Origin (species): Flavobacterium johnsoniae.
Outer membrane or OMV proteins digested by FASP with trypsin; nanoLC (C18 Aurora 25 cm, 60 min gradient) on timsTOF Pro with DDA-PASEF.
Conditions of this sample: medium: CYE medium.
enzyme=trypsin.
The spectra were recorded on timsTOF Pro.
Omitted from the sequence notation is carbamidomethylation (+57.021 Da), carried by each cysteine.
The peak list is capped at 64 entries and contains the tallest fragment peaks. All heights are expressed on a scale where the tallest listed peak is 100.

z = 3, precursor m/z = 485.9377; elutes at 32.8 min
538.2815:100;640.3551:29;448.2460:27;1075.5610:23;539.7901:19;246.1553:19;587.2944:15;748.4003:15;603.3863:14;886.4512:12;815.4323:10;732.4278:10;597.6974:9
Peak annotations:
246.1553 y2 +AR
603.3863 y5 +TKK
732.4278 y6 +E
1075.5610 y9 +PMD
538.2815 y9++
Candidate: LPGIPMDETKKAR
Estimated confidence: 0.90
PTMs: none; Chemical formula: C63H110N18O19S; Calculated monoisotopic mass: 1454.7915 Da; Precursor error: -0.2 ppm; Explained intensity: 55%; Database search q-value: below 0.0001; Protein match: Starch-binding associating with outer membrane (SAMN05444388_101373, A0A1M5GES7); Species: Flavobacterium johnsoniae; Order not shown by the fragments: L1-I4, P5-D7, T9-K11, A12-R13